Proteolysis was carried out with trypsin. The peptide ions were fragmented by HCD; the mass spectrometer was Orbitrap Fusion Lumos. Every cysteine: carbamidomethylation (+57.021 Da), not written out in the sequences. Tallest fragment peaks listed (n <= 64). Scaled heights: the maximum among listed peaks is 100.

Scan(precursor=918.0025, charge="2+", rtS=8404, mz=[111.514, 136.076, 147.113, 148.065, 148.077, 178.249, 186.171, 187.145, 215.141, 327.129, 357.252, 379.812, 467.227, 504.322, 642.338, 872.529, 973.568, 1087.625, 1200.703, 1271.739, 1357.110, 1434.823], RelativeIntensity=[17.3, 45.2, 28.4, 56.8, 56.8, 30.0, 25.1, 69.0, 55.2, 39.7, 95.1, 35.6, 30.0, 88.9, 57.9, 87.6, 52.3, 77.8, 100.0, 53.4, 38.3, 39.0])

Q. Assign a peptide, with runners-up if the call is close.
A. {"TIGEYAINTPTGIFPIK": 0.99}

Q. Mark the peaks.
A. immonium Y (136.076), y1 (147.113), a2 (187.145), b2 (215.141), y3 (357.252), y4 (504.322), y8 (872.529), y9 (973.568), y10 (1087.625), y11 (1200.703), y12 (1271.739), y13 (1434.823)